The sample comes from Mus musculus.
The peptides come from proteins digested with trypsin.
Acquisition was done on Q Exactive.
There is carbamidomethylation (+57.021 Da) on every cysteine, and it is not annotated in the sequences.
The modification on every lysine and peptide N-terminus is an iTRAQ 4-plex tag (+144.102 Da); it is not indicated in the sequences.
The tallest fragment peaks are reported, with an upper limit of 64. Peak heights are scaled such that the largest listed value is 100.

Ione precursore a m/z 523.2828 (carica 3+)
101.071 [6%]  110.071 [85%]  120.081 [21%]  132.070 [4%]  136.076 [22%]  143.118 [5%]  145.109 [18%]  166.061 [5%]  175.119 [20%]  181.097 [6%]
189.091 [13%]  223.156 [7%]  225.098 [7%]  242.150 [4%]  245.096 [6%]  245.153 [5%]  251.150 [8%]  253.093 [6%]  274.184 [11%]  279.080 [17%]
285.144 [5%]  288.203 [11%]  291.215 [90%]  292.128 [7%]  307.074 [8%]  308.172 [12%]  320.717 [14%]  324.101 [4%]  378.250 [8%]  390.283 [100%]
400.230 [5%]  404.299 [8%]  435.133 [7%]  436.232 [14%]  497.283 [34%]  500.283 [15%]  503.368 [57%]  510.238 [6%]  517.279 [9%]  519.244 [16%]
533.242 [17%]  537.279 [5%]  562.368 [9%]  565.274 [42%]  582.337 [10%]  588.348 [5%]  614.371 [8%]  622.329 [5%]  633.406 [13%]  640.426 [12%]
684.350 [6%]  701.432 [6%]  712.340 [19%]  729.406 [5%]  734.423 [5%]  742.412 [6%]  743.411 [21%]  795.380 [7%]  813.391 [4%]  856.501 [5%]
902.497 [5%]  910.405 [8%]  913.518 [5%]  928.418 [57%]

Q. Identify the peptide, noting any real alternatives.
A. {"YQEFTDHLVK": 0.99}

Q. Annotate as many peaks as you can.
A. 390.283 y2, 291.215 y1, 110.071 immonium H, 928.418 b6, 503.368 y3, 565.274 b3, 136.076 immonium Y, 120.081 immonium F, 712.340 b4, 145.109 cleaved tag, 533.242 b7(2+), 436.232 b2, 320.717 y4(2+), 308.172 b1, 640.426 y4, 517.279 prec-H2O(3+), 251.150 internal HL, 910.405 b6-H2O, 795.380 b5-H2O, 223.156 internal HL-CO, 225.098 internal DH-CO, 101.071 immonium Q, 253.093 internal DH, 684.350 a4, 856.501 y6, 537.279 a3, 622.329 y9-NH3(2+), 813.391 b5

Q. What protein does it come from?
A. Small ribosomal subunit protein uS5 (Rps2, P25444), residues 266 to 275.

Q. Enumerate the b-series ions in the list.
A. b1, b2, b3, b4, b5, b6 and b7.

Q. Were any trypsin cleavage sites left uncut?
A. The peptide contains none.